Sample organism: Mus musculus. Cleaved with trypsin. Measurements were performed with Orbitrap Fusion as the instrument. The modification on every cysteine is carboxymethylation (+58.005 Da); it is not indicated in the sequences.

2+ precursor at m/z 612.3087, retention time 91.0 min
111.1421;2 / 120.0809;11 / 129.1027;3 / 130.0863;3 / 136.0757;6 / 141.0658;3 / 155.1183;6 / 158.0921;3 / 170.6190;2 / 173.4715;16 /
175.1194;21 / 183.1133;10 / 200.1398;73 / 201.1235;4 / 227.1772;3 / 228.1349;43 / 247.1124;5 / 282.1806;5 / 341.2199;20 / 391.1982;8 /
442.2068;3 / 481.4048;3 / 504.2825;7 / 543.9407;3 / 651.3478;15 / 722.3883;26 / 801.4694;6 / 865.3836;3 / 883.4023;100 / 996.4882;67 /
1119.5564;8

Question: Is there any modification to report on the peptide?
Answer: Nope.

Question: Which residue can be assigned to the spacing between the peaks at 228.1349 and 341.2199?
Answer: The residue mass of leucine or isoleucine (L/I) is 113.0841, which matches the gap of 113.0850.

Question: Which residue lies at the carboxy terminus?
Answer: R (arginine).

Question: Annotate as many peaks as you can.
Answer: 175.1194 y1, 391.1982 y3, 504.2825 y4, 651.3478 y5, 722.3883 y6, 883.4023 y7, 442.2068 y7(2+), 996.4882 y8, 228.1349 b2, 341.2199 b3, 158.0921 y1-17, 865.3836 y7-18, 200.1398 a2, 227.1772 int. LI, 120.0809 Imm-F

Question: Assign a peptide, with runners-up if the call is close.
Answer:
#1 NLICAFLTDR - almost certain, 99%

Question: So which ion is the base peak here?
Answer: The peak at m/z 883.4023 is assigned to y7, which represents the last 7 residues (CAFLTDR), charge 1+.

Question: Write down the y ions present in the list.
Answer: y1, y3, y4, y5, y6, y7 and y8.